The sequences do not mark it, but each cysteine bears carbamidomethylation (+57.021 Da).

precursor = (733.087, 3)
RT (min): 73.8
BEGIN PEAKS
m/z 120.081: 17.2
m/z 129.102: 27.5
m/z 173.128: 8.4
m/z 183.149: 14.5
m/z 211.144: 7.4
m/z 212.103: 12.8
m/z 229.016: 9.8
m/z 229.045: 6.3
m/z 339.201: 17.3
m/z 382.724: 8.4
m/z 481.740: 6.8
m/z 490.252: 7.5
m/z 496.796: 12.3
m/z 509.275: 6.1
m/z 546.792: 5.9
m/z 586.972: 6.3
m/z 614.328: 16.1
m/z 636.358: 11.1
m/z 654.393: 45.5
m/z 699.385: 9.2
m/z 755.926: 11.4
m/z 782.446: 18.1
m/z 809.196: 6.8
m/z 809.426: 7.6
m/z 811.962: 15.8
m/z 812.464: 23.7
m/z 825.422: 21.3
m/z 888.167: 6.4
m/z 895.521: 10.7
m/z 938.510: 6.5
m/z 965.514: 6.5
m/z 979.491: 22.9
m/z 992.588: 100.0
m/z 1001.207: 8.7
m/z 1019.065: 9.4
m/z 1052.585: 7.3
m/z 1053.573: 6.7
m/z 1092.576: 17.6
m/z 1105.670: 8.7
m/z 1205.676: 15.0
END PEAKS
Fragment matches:
| m/z | ion |
|---|---|
| 120.081 | b3-H2O^2 |
| 183.149 | internal-LP-CO |
| 211.144 | internal-LP |
| 212.103 | internal-PN |
| 339.201 | internal-PIQ |
| 382.724 | y7-H2O^2 |
| 481.740 | b10-NH3^2 |
| 490.252 | b10^2 |
| 496.796 | y9^2 |
| 546.792 | b11^2 |
| 614.328 | b6 |
| 654.393 | y6 |
| 782.446 | y7 |
| 811.962 | b16-H2O^2 |
| 812.464 | b16-H2O^2 M+1 |
| 825.422 | b8 |
| 979.491 | b10 |
| 992.588 | y9 |
| 1092.576 | b11 |
| 1105.670 | y10 |
| 1205.676 | b12 |
Candidate peptides:
* KAGQTQPNPGILPIQPALTPR (0.90)
Modifications: none; Theoretical neutral mass: 2196.2379 Da; Backbone bonds with an ion: 7 of 20; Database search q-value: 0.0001; Protein: AP2-associated protein kinase 1 (AAK1, Q2M2I8); Position in protein: 371-391; Protein's organism: Homo sapiens; Measured neutral mass: 2196.239 Da; Stretches of unproven order: K1-Q6, P7-N8, P9-G10, P13-I14, P16-R21

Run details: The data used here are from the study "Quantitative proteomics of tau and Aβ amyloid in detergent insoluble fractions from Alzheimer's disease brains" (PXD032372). The origin of the sample is Homo sapiens. Conditions of this sample: material: frontal cortex; clinical group: Alzheimer's disease. Cleavage enzyme: Lys-N. Setup: Orbitrap Eclipse, HCD.